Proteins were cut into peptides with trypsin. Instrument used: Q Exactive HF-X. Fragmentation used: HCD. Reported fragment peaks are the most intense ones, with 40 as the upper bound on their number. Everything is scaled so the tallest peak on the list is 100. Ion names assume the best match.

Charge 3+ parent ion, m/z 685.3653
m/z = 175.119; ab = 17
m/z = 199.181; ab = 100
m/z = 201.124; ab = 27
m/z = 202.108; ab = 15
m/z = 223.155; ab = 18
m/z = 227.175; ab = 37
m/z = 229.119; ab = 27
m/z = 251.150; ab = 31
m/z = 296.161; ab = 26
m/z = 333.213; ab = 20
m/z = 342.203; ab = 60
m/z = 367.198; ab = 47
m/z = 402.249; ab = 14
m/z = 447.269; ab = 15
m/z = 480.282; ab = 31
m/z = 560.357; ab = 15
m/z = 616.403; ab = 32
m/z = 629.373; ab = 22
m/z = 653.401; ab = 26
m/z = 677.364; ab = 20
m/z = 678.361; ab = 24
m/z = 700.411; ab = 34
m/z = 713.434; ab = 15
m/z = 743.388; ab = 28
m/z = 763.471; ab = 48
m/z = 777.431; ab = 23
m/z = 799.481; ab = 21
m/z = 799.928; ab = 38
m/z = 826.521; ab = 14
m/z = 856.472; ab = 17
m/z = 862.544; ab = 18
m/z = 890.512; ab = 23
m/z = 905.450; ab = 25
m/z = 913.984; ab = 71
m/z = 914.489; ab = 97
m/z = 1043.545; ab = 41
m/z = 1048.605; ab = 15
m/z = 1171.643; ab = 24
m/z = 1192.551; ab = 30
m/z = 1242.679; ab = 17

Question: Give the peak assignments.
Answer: 333.213: y(3); 616.403: y(6); 763.471: y(7); 862.544: y(8); 1048.605: y(10); 251.150: b(2); 447.269: b(4); 560.357: b(5); 1192.551: b(11); 223.155: a(2)

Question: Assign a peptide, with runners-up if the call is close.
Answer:
  HLPVIDDDTGEVFGLISVK - 0.99
Looks chimeric with: LLDIIDQAKEDVANINLR [z=3] - 175.119: y(1); 227.175: b(2); 342.203: b(3); 402.249: y(3); 629.373: y(5); 700.411: y(6); 799.481: y(7); 1043.545: y(9); 1171.643: y(10); 1242.679: y(11)